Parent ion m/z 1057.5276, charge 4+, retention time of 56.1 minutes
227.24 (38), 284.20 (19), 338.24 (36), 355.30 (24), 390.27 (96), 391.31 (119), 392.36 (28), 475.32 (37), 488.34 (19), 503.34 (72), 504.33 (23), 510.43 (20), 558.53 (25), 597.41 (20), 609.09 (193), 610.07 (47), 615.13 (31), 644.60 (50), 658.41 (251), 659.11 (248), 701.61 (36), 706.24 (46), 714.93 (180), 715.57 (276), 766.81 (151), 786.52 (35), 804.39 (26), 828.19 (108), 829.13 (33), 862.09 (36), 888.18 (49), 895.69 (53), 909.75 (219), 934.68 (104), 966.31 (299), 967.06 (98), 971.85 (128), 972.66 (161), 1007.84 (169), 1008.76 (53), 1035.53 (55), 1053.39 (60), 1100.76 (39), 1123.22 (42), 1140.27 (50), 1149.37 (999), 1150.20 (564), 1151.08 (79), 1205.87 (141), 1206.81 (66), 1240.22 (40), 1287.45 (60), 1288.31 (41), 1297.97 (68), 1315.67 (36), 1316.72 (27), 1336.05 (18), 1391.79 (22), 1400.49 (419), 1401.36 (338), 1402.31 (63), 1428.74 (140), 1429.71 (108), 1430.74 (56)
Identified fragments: y3 (391.31) | y19++ (1007.84) | y21++ (1100.76) | y22++ (1149.37) | y22+++ (766.81) | y23++ (1205.87) | y26++ (1400.49) | b3 (338.24) | b5 (510.43) | b6 (597.41) | b12++ (609.09) | b13++ (658.41) | b14 (1428.74) | b14++ (714.93) | b16++ (828.19) | b17++ (909.75) | b18++ (966.31) | y27+++ or y18++ (971.85) | y3 13C (392.36) | b14 13C (1429.71)
Assignment: SLHTASPSHGIQVLPEYLPADAPAPDQTDSSGQKKPDPFK (fairly confident)
Bond coverage: 12 of 39
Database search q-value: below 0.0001
Source protein: Membrane-associated guanylate kinase, WW and PDZ domain-containing protein 1 (Magi1, Q6RHR9)
Taxon: Mus musculus
Order taken from the database: S1-H3, T4-A5, P7-Q12, P15-E16, A20-D21, A22-D37, P38-K40

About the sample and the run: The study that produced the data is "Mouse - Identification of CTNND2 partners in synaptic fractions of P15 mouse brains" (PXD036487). Organism of origin: Mus musculus. Conditions of this sample: strain: Swiss; material: brain synaptic membrane fraction; time: postnatal day 15. Cleaved with trypsin. MS instrument: Orbitrap Fusion | fragmentation: HCD. Low-resolution MS/MS; allow 0.5 m/z on fragment masses.